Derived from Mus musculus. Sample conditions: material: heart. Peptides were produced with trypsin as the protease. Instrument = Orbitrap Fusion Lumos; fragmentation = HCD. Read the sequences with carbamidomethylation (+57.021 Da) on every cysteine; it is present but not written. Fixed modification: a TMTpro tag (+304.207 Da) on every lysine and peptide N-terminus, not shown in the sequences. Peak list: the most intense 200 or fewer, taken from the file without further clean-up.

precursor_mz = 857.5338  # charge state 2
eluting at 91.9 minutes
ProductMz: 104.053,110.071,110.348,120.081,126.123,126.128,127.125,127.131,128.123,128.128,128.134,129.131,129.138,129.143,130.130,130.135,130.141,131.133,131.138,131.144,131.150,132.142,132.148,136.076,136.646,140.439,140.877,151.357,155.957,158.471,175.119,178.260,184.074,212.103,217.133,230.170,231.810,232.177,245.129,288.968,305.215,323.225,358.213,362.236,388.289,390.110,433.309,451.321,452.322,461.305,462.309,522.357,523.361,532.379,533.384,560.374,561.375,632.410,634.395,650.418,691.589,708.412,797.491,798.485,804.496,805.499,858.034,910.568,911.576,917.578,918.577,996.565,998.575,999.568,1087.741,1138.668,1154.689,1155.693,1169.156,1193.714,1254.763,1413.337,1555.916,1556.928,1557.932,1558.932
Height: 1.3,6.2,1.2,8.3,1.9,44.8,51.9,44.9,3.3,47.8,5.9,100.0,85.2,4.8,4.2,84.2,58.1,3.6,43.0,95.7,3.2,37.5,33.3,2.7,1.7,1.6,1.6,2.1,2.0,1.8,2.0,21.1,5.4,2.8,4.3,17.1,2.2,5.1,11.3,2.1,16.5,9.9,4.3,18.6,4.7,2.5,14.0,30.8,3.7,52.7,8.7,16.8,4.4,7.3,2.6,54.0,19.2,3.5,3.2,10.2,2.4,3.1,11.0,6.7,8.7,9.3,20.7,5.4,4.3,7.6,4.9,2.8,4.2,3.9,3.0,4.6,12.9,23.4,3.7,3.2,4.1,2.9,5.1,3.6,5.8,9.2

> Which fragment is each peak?
y1 (451.321) | y2 (522.357) | y3 (650.418) | y4 (797.491) | y5 (910.568) | y7 (1154.689) | b1 (362.236) | b2 (461.305) | b3 (560.374) | b5 (804.496) | b6 (917.578) | y3-18 (632.410) | a2 (433.309) | a3 (532.379) | int(PF-28) (217.133) | int(PF) (245.129) | int(PFI) (358.213) | imm. F (120.081) | tag ion (305.215) | reporter (126.123) | reporter (126.128) | reporter (127.125) | reporter (127.131) | reporter (128.123) | reporter (128.128) | reporter (128.134) | reporter (129.131) | reporter (129.138) | reporter (129.143) | reporter (130.130) | reporter (130.135) | reporter (130.141) | reporter (131.133) | reporter (131.138) | reporter (131.144) | reporter (131.150) | reporter (132.142) | reporter (132.148) | y1+i (452.322) | b2+i (462.309) | y2+i (523.361) | a3+i (533.384) | b3+i (561.375) | y5+i (911.576) | b6+i (918.577)

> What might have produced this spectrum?
GVVPFIFQAK [confident]

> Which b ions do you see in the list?
b1, b2, b3, b5 and b6.

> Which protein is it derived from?
Collagen alpha-3(VI) chain (Col6a3, E9PWQ3), residues 966 to 975.

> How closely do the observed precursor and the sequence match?
The computed m/z is 857.5310; the error is therefore +3.3 ppm.

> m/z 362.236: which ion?
For m/z 362.236, the assignment is b1: the first residue (G), charge 1+.